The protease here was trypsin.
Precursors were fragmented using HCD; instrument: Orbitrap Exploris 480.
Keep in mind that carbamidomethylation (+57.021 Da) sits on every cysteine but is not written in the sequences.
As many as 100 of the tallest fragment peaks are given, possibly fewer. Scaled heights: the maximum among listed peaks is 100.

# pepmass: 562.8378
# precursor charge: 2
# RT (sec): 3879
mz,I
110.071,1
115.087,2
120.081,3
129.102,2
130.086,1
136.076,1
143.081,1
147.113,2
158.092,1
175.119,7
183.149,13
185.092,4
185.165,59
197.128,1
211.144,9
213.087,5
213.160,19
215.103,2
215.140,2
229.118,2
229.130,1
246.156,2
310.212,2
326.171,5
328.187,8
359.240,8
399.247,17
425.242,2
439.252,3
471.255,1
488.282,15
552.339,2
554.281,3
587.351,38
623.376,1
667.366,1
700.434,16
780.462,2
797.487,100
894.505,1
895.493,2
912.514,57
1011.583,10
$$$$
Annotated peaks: 158.09 (y1-NH3) | 175.12 (y1) | 183.15 (internal PI-CO) | 185.09 (internal DP-CO) | 185.17 (a2) | 211.14 (internal PI) | 213.09 (internal DP) | 213.16 (b2) | 215.10 (internal VD) | 229.12 (internal VE) | 229.13 (y2-NH3) | 246.16 (y2) | 310.21 (internal PIV) | 326.17 (internal DPI) | 328.19 (b3) | 359.24 (y3) | 399.25 (y7++) | 425.24 (b4) | 439.25 (internal PIVE) | 471.26 (y4-NH3) | 488.28 (y4) | 552.34 (internal PIVEL) | 587.35 (y5) | 623.38 (internal PIVELA) | 700.43 (y6) | 780.46 (y7-NH3) | 797.49 (y7) | 894.51 (y8-H2O) | 895.49 (y8-NH3) | 912.51 (y8) | 1011.58 (y9)
Matches:
1. IVDPIVELAR, almost certain, 99%
PTMs: none
Molecular formula: C51H89N13O15
Monoisotopic mass: 1123.6601 Da
Precursor mass error: +0.8 ppm
Precursor neutral mass: 1123.661 Da